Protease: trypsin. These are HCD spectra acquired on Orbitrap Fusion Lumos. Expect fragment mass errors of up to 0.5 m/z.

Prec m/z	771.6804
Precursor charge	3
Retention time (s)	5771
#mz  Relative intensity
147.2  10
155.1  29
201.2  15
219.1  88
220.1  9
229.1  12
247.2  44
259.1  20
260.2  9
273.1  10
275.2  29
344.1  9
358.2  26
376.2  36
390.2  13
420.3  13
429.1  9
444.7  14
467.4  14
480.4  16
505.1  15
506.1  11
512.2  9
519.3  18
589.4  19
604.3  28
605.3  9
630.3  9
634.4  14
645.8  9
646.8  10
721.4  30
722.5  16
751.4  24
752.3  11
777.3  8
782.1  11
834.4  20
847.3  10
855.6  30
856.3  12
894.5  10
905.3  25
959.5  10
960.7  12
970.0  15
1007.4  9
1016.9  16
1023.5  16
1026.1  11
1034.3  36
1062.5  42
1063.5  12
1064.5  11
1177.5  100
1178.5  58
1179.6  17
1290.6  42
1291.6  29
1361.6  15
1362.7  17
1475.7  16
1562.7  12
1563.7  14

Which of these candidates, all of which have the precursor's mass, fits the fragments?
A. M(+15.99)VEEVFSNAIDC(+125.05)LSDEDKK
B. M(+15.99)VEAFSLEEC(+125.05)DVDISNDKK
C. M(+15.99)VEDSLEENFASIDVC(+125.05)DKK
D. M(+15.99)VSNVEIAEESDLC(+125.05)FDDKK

A, that is, M(+15.99)VEEVFSNAIDC(+125.05)LSDEDKK. How many b and y ions match? 26 for A, 6 for B, 7 for C and 6 for D.

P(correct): 99%
Fragment assignments: 147.2 (y1+); 219.1 (a2+); 229.1 (b2-H2O+); 247.2 (b2+); 275.2 (y2+); 358.2 (b3-H2O+); 376.2 (b3+); 390.2 (y3+); 505.1 (b4+); 512.2 (b9++); 519.3 (y4+); 589.4 (y9++); 604.3 (b5+); 605.3 (b5+ 13C); 634.4 (y5+); 645.8 (y10++); 646.8 (y16+++); 721.4 (y6+); 722.5 (y6+ 13C); 751.4 (b6+); 752.3 (b6+ 13C); 782.1 (y13++); 834.4 (y7+); 855.6 (y14++); 905.3 (y15++); 1023.5 (b9+); 1034.3 (y17++); 1062.5 (y8+); 1063.5 (y8+ 13C); 1177.5 (y9+); 1178.5 (y9+ 13C); 1290.6 (y10+); 1291.6 (y10+ 13C); 1361.6 (y11+); 1475.7 (y12+); 1562.7 (y13+); 1563.7 (y13+ 13C)